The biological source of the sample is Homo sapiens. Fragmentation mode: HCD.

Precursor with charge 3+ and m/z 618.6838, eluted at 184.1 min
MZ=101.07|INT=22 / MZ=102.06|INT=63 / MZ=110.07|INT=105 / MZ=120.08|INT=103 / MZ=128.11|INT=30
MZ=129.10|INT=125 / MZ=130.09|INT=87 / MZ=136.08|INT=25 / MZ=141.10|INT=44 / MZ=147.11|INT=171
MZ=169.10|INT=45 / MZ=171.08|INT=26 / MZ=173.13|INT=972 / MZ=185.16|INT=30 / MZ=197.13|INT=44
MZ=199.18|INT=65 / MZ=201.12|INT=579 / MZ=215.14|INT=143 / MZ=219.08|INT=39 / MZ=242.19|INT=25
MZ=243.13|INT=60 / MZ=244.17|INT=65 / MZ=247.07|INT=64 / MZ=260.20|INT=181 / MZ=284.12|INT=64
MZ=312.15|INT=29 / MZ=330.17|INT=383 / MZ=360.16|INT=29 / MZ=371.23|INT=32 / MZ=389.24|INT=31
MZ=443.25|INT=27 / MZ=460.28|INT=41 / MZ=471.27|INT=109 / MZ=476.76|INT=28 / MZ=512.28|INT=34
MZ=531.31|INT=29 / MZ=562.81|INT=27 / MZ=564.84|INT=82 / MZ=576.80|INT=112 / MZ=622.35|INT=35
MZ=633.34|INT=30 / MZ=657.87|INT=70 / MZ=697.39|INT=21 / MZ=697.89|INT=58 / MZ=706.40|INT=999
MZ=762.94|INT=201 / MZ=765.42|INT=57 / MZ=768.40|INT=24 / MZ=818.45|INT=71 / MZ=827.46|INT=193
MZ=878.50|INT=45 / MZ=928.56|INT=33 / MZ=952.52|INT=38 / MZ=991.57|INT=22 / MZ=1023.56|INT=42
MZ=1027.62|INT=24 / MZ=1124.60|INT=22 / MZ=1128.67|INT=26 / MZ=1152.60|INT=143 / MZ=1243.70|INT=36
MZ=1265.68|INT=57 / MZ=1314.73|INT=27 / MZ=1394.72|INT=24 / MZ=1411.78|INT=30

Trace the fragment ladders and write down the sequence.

The precursor has m/z 618.6838 and charge 3+, which gives a neutral mass of 1853.030 Da.

y ions, from the C-terminus, starting at water plus a proton (19.018):
y1 147.11: +128.09 = K
y2 260.20: +113.09 = L/I
y3 389.24: +129.04 = E
y4 460.28: +71.04 = A
y5 531.31: +71.03 = A
y ion 928.56: +397.25 = a gap of unknown composition
y ion 1027.62: +99.06 = V
y ion 1128.67: +101.05 = T
y ion 1243.70: +115.03 = D
y ion 1314.73: +71.03 = A
y ion 1411.78: +97.05 = P
Taking the last y ion from MH+ leaves 442.26 = a gap of unknown composition

b series, N-terminal end first, starting from the mass of a proton (1.007):
b2 201.12: +200.11 = maybe L/I + S, or T + V; order not shown
b3 330.17: +129.05 = E
b4 443.25: +113.08 = L/I

Together the steps give [200.11]ELPADTV[397.25]AAELK, with each open stretch written as its mass. Each L may be isoleucine.

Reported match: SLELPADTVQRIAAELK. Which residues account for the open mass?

Gap 200.11 -> SL (200.116)
Gap 397.25 -> QRI (397.244)
The whole peptide comes to 1853.026 Da, against 1853.030 measured.

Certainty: 99%
Fragment annotation: 147.11 (y1); 260.20 (y2); 389.24 (y3); 460.28 (y4); 531.31 (y5); 928.56 (y8); 1027.62 (y9); 1128.67 (y10); 564.84 (y10^2); 1243.70 (y11); 622.35 (y11^2); 1314.73 (y12); 657.87 (y12^2); 1411.78 (y13); 706.40 (y13^2); 762.94 (y14^2); 827.46 (y15^2); 201.12 (b2); 330.17 (b3); 443.25 (b4); 697.89 (b13^2); 129.10 (y1-H2O); 130.09 (y1-NH3); 242.19 (y2-H2O); 371.23 (y3-H2O); 697.39 (y13-H2O^2); 818.45 (y15-H2O^2); 312.15 (b3-H2O); 173.13 (a2); 141.10 (internal PA-CO); 169.10 (internal PA); 215.14 (internal LE-CO); 243.13 (internal LE); 284.12 (internal PAD); 101.07 (immonium Q); 102.06 (immonium E)